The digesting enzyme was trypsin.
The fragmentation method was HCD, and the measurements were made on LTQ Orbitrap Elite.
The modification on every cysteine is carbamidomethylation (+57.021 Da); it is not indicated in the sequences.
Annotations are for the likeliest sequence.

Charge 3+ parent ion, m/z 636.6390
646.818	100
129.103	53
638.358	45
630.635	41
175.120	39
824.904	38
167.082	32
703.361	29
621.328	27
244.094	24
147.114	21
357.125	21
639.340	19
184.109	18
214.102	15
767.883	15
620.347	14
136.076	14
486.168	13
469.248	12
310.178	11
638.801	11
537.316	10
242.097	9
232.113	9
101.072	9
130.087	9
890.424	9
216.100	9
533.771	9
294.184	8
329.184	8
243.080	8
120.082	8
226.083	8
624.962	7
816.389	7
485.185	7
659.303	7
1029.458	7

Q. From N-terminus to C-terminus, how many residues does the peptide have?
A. Its length is 15 residues.

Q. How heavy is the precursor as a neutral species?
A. The value is 1906.895 Da, the product of (m/z − 1.00728) and 3.

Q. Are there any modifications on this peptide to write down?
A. No modifications to list.

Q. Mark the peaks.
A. 175.12 is y1 | 537.32 is y4 | 469.25 is y7(2+) | 533.77 is y8(2+) | 646.82 is y10(2+) | 703.36 is y11(2+) | 767.88 is y12(2+) | 824.90 is y13(2+) | 890.42 is y14(2+) | 816.39 is y13-NH3(2+) | 242.10 is b2-H2O | 243.08 is b2-NH3 | 357.13 is b3-NH3 | 485.19 is b4-H2O | 486.17 is b4-NH3 | 101.07 is a1 | 232.11 is a2 | 630.64 is precursor-H2O(3+) | 216.10 is int(NE-CO) | 226.08 is int(NE-H2O) | 244.09 is int(NE) | 136.08 is Imm-Y

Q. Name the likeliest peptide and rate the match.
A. QMNELPEEERDAYKR
Posterior probability: 0.99
Alternative assignments: none

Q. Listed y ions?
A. y1, y4, y7, y8, y10, y11, y12, y13 and y14.

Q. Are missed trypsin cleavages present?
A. It contains 2, located after R10 and K14.

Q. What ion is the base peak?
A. At m/z 646.818: y10(2+), corresponding to the last 10 residues (PEEERDAYKR), charge 2+.